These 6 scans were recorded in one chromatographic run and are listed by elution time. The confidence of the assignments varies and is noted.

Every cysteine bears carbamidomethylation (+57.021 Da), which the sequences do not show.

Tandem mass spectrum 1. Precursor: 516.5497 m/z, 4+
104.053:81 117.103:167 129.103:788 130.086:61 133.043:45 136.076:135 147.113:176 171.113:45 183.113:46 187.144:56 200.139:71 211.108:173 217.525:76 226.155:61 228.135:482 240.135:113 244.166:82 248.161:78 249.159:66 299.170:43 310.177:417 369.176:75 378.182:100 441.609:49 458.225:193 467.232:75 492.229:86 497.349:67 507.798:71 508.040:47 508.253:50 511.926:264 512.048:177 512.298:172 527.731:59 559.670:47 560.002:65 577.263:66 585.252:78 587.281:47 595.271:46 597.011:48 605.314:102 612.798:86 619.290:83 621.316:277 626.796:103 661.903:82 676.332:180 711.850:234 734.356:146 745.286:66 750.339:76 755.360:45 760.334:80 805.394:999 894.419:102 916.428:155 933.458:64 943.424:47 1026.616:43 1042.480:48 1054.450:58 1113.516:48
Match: EKEPEKPAKPLTTEKLPK
Conf.: strong, 90%
Mass error: +1.1 ppm
Intensity explained: 25%
Source protein: Stromal membrane-associated protein 1 (Smap1, Q91VZ6)
Fragment assignments:
104.053 81 unassigned
117.103 167 unassigned
129.103 788 y(1)-H2O
130.086 61 y(1)-NH3
133.043 45 unassigned
136.076 135 unassigned
147.113 176 y(1)
171.113 45 unassigned
183.113 46 unassigned
187.144 56 unassigned
200.139 71 unassigned
211.108 173 unassigned
217.525 76 unassigned
226.155 61 y(2)-H2O
228.135 482 unassigned
240.135 113 b(2)-H2O
244.166 82 y(2)
248.161 78 unassigned
249.159 66 unassigned
299.170 43 unassigned
310.177 417 unassigned
369.176 75 b(3)-H2O
378.182 100 unassigned
441.609 49 y(12)^3+
458.225 193 unassigned
467.232 75 unassigned
492.229 86 unassigned
497.349 67 unassigned
507.798 71 unassigned
508.040 47 unassigned
508.253 50 unassigned
511.926 264 unassigned
512.048 177 prec-H2O^4+
512.298 172 prec-NH3^4+
527.731 59 unassigned
559.670 47 y(15)^3+
560.002 65 y(15)^3+ iso1
577.263 66 unassigned
585.252 78 unassigned
587.281 47 unassigned
595.271 46 b(5)-H2O
597.011 48 unassigned
605.314 102 unassigned
612.798 86 unassigned
619.290 83 unassigned
621.316 277 unassigned
626.796 103 unassigned
661.903 82 y(12)^2+
676.332 180 unassigned
711.850 234 unassigned
734.356 146 unassigned
745.286 66 unassigned
750.339 76 unassigned
755.360 45 unassigned
760.334 80 unassigned
805.394 999 unassigned
894.419 102 unassigned
916.428 155 unassigned
933.458 64 unassigned
943.424 47 unassigned
1026.616 43 y(9)
1042.480 48 unassigned
1054.450 58 unassigned
1113.516 48 unassigned

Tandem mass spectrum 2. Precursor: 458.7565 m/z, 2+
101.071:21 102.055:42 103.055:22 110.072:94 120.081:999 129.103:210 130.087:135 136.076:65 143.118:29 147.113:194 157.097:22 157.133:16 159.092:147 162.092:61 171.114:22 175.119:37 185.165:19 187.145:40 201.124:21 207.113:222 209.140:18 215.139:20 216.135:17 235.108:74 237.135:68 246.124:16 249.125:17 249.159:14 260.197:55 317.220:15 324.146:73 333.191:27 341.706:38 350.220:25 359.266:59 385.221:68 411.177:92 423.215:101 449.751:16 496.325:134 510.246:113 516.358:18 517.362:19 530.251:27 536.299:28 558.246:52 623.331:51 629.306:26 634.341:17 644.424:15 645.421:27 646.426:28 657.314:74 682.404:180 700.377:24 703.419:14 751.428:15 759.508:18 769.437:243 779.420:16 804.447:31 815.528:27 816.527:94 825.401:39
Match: FSWHVIK
Conf.: very strong, 99%
Mass error: +1.9 ppm
Intensity explained: 79%
Source protein: Glutathione reductase, mitochondrial (Gsr, P47791)
Fragment assignments:
101.071 21 unassigned
102.055 42 unassigned
103.055 22 unassigned
110.072 94 immonium H
120.081 999 immonium F
129.103 210 y(1)-H2O
130.087 135 y(1)-NH3
136.076 65 unassigned
143.118 29 unassigned
147.113 194 y(1)
157.097 22 unassigned
157.133 16 unassigned
159.092 147 immonium W
162.092 61 unassigned
171.114 22 unassigned
175.119 37 unassigned
185.165 19 unassigned
187.145 40 unassigned
201.124 21 unassigned
207.113 222 a(2)
209.140 18 int. HV-CO
215.139 20 unassigned
216.135 17 unassigned
235.108 74 b(2)
237.135 68 int. HV
246.124 16 unassigned
249.125 17 unassigned
249.159 14 unassigned
260.197 55 y(2)
317.220 15 unassigned
324.146 73 int. WH
333.191 27 y(5)-NH3^2+
341.706 38 y(5)^2+
350.220 25 int. HVI
359.266 59 y(3)
385.221 68 y(6)^2+
411.177 92 int. SWH
423.215 101 int. WHV
449.751 16 prec-H2O^2+
496.325 134 y(4)
510.246 113 int. SWHV
516.358 18 unassigned
517.362 19 unassigned
530.251 27 a(4)
536.299 28 int. WHVI
558.246 52 b(4)
623.331 51 unassigned
629.306 26 unassigned
634.341 17 unassigned
644.424 15 unassigned
645.421 27 unassigned
646.426 28 unassigned
657.314 74 b(5)
682.404 180 y(5)
700.377 24 unassigned
703.419 14 unassigned
751.428 15 y(6)-H2O
759.508 18 unassigned
769.437 243 y(6)
779.420 16 unassigned
804.447 31 unassigned
815.528 27 unassigned
816.527 94 unassigned
825.401 39 unassigned

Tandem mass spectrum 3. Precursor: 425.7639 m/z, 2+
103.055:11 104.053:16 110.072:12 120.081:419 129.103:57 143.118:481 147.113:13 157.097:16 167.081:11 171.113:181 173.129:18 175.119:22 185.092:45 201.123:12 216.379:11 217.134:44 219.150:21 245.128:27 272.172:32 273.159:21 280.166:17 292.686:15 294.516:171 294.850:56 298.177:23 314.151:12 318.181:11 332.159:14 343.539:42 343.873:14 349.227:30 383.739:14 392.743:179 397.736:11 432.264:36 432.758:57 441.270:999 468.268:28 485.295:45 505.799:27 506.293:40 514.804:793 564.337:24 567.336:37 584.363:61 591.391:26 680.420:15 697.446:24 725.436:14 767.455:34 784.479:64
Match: MKFALLK
Conf.: weak, 45%
Fragment assignments:
103.055 11 unassigned
104.053 16 immonium M
110.072 12 unassigned
120.081 419 immonium F
129.103 57 y(1)-H2O
143.118 481 unassigned
147.113 13 y(1)
157.097 16 unassigned
167.081 11 unassigned
171.113 181 unassigned
173.129 18 unassigned
175.119 22 unassigned
185.092 45 unassigned
201.123 12 unassigned
216.379 11 unassigned
217.134 44 unassigned
219.150 21 unassigned
245.128 27 unassigned
272.172 32 unassigned
273.159 21 unassigned
280.166 17 unassigned
292.686 15 unassigned
294.516 171 unassigned
294.850 56 unassigned
298.177 23 unassigned
314.151 12 unassigned
318.181 11 unassigned
332.159 14 unassigned
343.539 42 unassigned
343.873 14 unassigned
349.227 30 unassigned
383.739 14 unassigned
392.743 179 unassigned
397.736 11 unassigned
432.264 36 unassigned
432.758 57 unassigned
441.270 999 unassigned
468.268 28 unassigned
485.295 45 unassigned
505.799 27 unassigned
506.293 40 unassigned
514.804 793 unassigned
564.337 24 unassigned
567.336 37 unassigned
584.363 61 unassigned
591.391 26 y(5)
680.420 15 unassigned
697.446 24 unassigned
725.436 14 unassigned
767.455 34 unassigned
784.479 64 unassigned

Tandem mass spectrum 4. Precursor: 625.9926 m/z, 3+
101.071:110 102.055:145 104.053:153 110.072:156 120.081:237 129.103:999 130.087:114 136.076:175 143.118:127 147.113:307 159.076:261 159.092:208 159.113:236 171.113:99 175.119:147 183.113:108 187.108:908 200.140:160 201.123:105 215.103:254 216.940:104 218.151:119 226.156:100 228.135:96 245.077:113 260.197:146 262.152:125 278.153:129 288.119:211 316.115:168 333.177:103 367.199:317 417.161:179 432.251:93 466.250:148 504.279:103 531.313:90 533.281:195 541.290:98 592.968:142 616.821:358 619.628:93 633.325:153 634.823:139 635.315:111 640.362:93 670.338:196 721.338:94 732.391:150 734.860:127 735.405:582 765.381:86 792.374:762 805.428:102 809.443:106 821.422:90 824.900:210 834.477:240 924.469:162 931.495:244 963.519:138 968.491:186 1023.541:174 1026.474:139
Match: VKGDMDVTVPKIEGEMK
Conf.: strong, 90%
Mass error: +4.2 ppm
Intensity explained: 21%
Source protein: AHNAK nucleoprotein (Ahnak, E9Q616)
Fragment assignments:
101.071 110 unassigned
102.055 145 immonium E
104.053 153 immonium M
110.072 156 unassigned
120.081 237 unassigned
129.103 999 y(1)-H2O
130.087 114 y(1)-NH3
136.076 175 unassigned
143.118 127 unassigned
147.113 307 y(1)
159.076 261 unassigned
159.092 208 unassigned
159.113 236 unassigned
171.113 99 unassigned
175.119 147 unassigned
183.113 108 unassigned
187.108 908 unassigned
200.140 160 unassigned
201.123 105 unassigned
215.103 254 unassigned
216.940 104 unassigned
218.151 119 unassigned
226.156 100 unassigned
228.135 96 unassigned
245.077 113 unassigned
260.197 146 unassigned
262.152 125 unassigned
278.153 129 y(2)
288.119 211 unassigned
316.115 168 unassigned
333.177 103 unassigned
367.199 317 unassigned
417.161 179 unassigned
432.251 93 unassigned
466.250 148 y(8)^2+
504.279 103 unassigned
531.313 90 unassigned
533.281 195 unassigned
541.290 98 unassigned
592.968 142 y(16)^3+
616.821 358 unassigned
619.628 93 unassigned
633.325 153 unassigned
634.823 139 unassigned
635.315 111 unassigned
640.362 93 unassigned
670.338 196 unassigned
721.338 94 unassigned
732.391 150 unassigned
734.860 127 unassigned
735.405 582 unassigned
765.381 86 unassigned
792.374 762 unassigned
805.428 102 unassigned
809.443 106 unassigned
821.422 90 unassigned
824.900 210 y(15)^2+
834.477 240 unassigned
924.469 162 unassigned
931.495 244 y(8)
963.519 138 unassigned
968.491 186 unassigned
1023.541 174 unassigned
1026.474 139 unassigned
Likely co-fragmented peptide: TGEEVGFVVDAK, 2+, precursor 625.81. Ions: b(2) 159.08, y(2) 218.15, b(3) 288.12, y(3) 333.18, b(4) 417.16, y(5) 531.31, y(7) 735.41, y(8) 834.48, y(9) 963.52

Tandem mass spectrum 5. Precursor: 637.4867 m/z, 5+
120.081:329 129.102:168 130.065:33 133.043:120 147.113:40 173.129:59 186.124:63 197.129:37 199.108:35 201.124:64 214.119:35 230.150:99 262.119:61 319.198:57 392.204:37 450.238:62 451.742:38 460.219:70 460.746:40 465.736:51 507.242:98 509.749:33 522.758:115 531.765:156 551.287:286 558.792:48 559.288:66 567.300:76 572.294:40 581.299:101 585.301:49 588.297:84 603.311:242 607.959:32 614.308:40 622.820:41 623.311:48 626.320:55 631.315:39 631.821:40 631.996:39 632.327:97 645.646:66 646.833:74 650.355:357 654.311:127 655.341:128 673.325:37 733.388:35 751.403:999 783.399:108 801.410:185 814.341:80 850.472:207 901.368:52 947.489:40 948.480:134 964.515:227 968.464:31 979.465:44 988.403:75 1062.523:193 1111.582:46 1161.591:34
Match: LPM[Oxidation]PYLKDELHHSGWNTCSSCFGDSTK
Conf.: strong, 90%
Mass error: +2.4 ppm
Intensity explained: 19%
Fragment assignments:
120.081 329 immonium F
129.102 168 y(1)-H2O
130.065 33 unassigned
133.043 120 immonium C(cam)
147.113 40 y(1)
173.129 59 unassigned
186.124 63 unassigned
197.129 37 unassigned
199.108 35 unassigned
201.124 64 unassigned
214.119 35 unassigned
230.150 99 y(2)-H2O
262.119 61 unassigned
319.198 57 unassigned
392.204 37 unassigned
450.238 62 unassigned
451.742 38 unassigned
460.219 70 unassigned
460.746 40 unassigned
465.736 51 unassigned
507.242 98 y(5)
509.749 33 unassigned
522.758 115 unassigned
531.765 156 unassigned
551.287 286 unassigned
558.792 48 unassigned
559.288 66 unassigned
567.300 76 unassigned
572.294 40 unassigned
581.299 101 unassigned
585.301 49 unassigned
588.297 84 unassigned
603.311 242 unassigned
607.959 32 unassigned
614.308 40 unassigned
622.820 41 unassigned
623.311 48 unassigned
626.320 55 unassigned
631.315 39 unassigned
631.821 40 unassigned
631.996 39 unassigned
632.327 97 unassigned
645.646 66 b(16)^3+
646.833 74 unassigned
650.355 357 unassigned
654.311 127 y(6)
655.341 128 unassigned
673.325 37 unassigned
733.388 35 unassigned
751.403 999 unassigned
783.399 108 unassigned
801.410 185 unassigned
814.341 80 y(7)
850.472 207 unassigned
901.368 52 y(8)
947.489 40 unassigned
948.480 134 unassigned
964.515 227 unassigned
968.464 31 unassigned
979.465 44 unassigned
988.403 75 y(9)
1062.523 193 unassigned
1111.582 46 unassigned
1161.591 34 unassigned
Likely co-fragmented peptide: TKSTGGAPTFNVTVTMTAK, 3+, precursor 638.00. Ions: y(3) 319.20, y(4) 450.24, y(5) 551.29, b(7) 603.31, y(6) 650.36, y(7) 751.40, b(9) 801.41, y(8) 850.47, b(10) 948.48, y(9) 964.52, b(11) 1062.52, y(10) 1111.58, b(12) 1161.59

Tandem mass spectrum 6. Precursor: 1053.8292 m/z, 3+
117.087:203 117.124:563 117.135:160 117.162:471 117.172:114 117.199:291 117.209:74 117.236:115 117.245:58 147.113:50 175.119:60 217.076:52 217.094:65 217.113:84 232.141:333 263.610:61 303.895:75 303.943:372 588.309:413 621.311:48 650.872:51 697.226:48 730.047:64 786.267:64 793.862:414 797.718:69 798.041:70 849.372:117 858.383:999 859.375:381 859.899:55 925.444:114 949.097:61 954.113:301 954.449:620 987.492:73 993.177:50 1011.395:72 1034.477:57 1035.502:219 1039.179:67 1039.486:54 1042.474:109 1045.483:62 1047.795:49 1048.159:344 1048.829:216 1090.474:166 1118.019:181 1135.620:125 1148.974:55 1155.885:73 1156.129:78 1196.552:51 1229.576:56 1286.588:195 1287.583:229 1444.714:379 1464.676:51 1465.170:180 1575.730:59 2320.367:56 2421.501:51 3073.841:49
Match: GLEGPWERPPPLDEPQRDGNSEDQVEGR
Conf.: strong, 90%
Mass error: +0.1 ppm
Intensity explained: 47%
Source protein: Protein phosphatase 1 regulatory subunit 1B (Ppp1r1b, Q60829)
Fragment assignments:
117.087 203 unassigned
117.124 563 unassigned
117.135 160 unassigned
117.162 471 unassigned
117.172 114 unassigned
117.199 291 unassigned
117.209 74 unassigned
117.236 115 unassigned
117.245 58 unassigned
147.113 50 unassigned
175.119 60 y(1)
217.076 52 unassigned
217.094 65 unassigned
217.113 84 unassigned
232.141 333 y(2)
263.610 61 unassigned
303.895 75 unassigned
303.943 372 unassigned
588.309 413 y(5)
621.311 48 unassigned
650.872 51 unassigned
697.226 48 unassigned
730.047 64 unassigned
786.267 64 unassigned
793.862 414 y(14)^2+
797.718 69 unassigned
798.041 70 unassigned
849.372 117 y(15)-H2O^2+
858.383 999 y(15)^2+
859.375 381 unassigned
859.899 55 unassigned
925.444 114 b(8)
949.097 61 unassigned
954.113 301 y(25)^3+
954.449 620 y(25)^3+ iso1
987.492 73 unassigned
993.177 50 unassigned
1011.395 72 unassigned
1034.477 57 unassigned
1035.502 219 b(18)^2+
1039.179 67 unassigned
1039.486 54 unassigned
1042.474 109 unassigned
1045.483 62 unassigned
1047.795 49 unassigned
1048.159 344 prec-NH3^3+
1048.829 216 unassigned
1090.474 166 y(10)
1118.019 181 y(20)^2+
1135.620 125 unassigned
1148.974 55 unassigned
1155.885 73 unassigned
1156.129 78 unassigned
1196.552 51 unassigned
1229.576 56 unassigned
1286.588 195 b(23)^2+
1287.583 229 unassigned
1444.714 379 b(13)
1464.676 51 b(26)^2+
1465.170 180 unassigned
1575.730 59 unassigned
2320.367 56 unassigned
2421.501 51 unassigned
3073.841 49 unassigned

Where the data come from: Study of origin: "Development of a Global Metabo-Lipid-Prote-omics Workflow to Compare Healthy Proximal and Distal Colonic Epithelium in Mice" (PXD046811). Material from Mus musculus was analysed. Sample conditions: genotype: wild type; health: healthy. The digestion used trypsin. Instrument: Q Exactive HF-X (fragmentation by HCD).